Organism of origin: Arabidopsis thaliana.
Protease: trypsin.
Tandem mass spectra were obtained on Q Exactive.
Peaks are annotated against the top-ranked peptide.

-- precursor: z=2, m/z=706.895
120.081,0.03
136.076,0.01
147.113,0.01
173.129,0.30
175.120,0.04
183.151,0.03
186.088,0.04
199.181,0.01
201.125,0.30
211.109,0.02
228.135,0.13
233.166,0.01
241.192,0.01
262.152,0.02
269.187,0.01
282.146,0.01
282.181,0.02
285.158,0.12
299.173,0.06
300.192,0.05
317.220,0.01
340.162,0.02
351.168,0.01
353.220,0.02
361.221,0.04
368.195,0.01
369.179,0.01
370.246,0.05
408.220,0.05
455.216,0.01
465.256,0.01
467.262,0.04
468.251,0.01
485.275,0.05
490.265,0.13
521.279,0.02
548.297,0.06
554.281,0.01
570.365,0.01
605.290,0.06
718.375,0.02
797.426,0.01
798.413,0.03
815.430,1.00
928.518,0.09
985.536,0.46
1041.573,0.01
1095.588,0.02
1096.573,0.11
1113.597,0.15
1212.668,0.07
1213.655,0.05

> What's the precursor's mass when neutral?
1411.775 Da; that is (m/z − 1.00728) times 2.

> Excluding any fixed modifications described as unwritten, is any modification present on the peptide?
Modifications to report: none.

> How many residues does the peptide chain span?
A total of 13 residues.

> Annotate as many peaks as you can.
a2 at 173.129, y1 at 175.120, int. QG at 186.088, b2 at 201.125, int. VQ at 228.135, y2 at 262.152, b3-H2O at 282.181, int. VQG at 285.158, int. QGL at 299.173, b3 at 300.192, y3 at 361.221, y7 2+ at 408.220, int. PIDE at 455.216, b5-H2O at 467.262, b5-NH3 at 468.251, b5 at 485.275, y4 at 490.265, y10-H2O 2+ at 548.297, y5 at 605.290, y6 at 718.375, y7-H2O at 797.426, y7-NH3 at 798.413, y7 at 815.430, y8 at 928.518, y9 at 985.536, y10-H2O at 1095.588, y10-NH3 at 1096.573, y10 at 1113.597, y11 at 1212.668

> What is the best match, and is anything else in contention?
#1 SIVQGLPIDEVSR: very high

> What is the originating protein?
Malate dehydrogenase 1, cytoplasmic (MDH1, P93819), residues 298 to 310 (not unique: other genes encoding it, 3).

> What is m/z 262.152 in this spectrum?
It is y2 at m/z 262.152: the last 2 residues (SR), charge 1+.